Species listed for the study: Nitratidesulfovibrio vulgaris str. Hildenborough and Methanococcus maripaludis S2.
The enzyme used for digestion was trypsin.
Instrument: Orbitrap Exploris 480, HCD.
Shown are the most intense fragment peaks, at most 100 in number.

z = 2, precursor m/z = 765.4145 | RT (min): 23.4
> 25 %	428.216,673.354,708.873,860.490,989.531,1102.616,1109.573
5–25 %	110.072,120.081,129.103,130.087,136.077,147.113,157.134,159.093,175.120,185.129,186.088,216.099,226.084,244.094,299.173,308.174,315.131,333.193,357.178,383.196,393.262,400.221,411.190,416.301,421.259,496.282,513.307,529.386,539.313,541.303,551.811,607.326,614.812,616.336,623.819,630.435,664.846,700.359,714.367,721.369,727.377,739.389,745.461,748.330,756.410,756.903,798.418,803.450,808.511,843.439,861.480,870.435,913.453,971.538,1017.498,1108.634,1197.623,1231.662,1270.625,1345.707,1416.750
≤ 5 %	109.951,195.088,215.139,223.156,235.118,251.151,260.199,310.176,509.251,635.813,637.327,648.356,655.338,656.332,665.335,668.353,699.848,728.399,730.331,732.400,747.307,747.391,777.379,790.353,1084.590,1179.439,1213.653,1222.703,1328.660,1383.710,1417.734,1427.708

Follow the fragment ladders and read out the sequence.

The precursor ion at m/z 765.4145 carries charge 2+, so its neutral mass is 1528.814 Da.

Here is the y series, read from the C-terminus and starting from water plus a proton (19.018):
y1 147.113: +128.095 = K
y2 260.199: +113.086 = L/I
y3 416.301: +156.102 = R
y4 529.386: +113.085 = L/I
y5 630.435: +101.049 = T
y6 745.461: +115.026 = D
y7 860.490: +115.029 = D
y8 989.531: +129.041 = E
y9 1102.616: +113.085 = L/I
y10 1231.662: +129.046 = E
y11 1345.707: +114.045 = N
y12 1416.750: +71.043 = A
From the last y ion to the whole peptide (MH+): 113.07 = L/I

The b series goes from the N-terminus, and its starting value is a proton (1.007):
b2 185.129: +184.122 = a mass that would fit A + L/I
b3 299.173: +114.044 = N
b4 428.216: +129.043 = E
b5 541.303: +113.087 = L/I
b? 1270.625: +729.322 = an unread stretch
b? 1383.710: +113.085 = L/I
Taking water and the last b ion from MH+ leaves 128.10 = K

Record: peptide IANEIEDDTLRIK, matched; mass 1528.810 Da, calculated. Telling L from I takes more than these masses.

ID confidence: firm
Fragment assignments:
| m/z | ion |
|---|---|
| 147.113 | y1 |
| 260.199 | y2 |
| 416.301 | y3 |
| 529.386 | y4 |
| 630.435 | y5 |
| 745.461 | y6 |
| 860.490 | y7 |
| 989.531 | y8 |
| 1102.616 | y9 |
| 551.811 | y9++ |
| 1231.662 | y10 |
| 616.336 | y10++ |
| 1345.707 | y11 |
| 673.354 | y11++ |
| 1416.750 | y12 |
| 708.873 | y12++ |
| 185.129 | b2 |
| 299.173 | b3 |
| 428.216 | b4 |
| 541.303 | b5 |
| 1270.625 | b11 |
| 635.813 | b11++ |
| 1383.710 | b12 |
| 129.103 | y1-H2O |
| 130.087 | y1-NH3 |
| 1213.653 | y10-H2O |
| 607.326 | y10-H2O++ |
| 664.846 | y11-NH3++ |
| 700.359 | y12-NH3++ |
| 411.190 | b4-NH3 |
| 157.134 | a2 |
| 400.221 | a4 |
| 513.307 | a5 |
| 756.410 | parent-H2O++ |
| 756.903 | parent-NH3++ |
| 186.088 | int. AN |
| 215.139 | int. TL |
| 216.099 | int. NE-CO |
| 226.084 | int. NE-H2O |
| 244.094 | int. NE |
| 315.131 | int. ANE |
| 357.178 | int. NEI |
Apparently also in the isolation window: AVLHPVDAPPAEWK [z=2] - y2 333.193, b4 421.259, y6 727.377, y7 798.418, b8 803.450, y8 913.453, y10 1109.573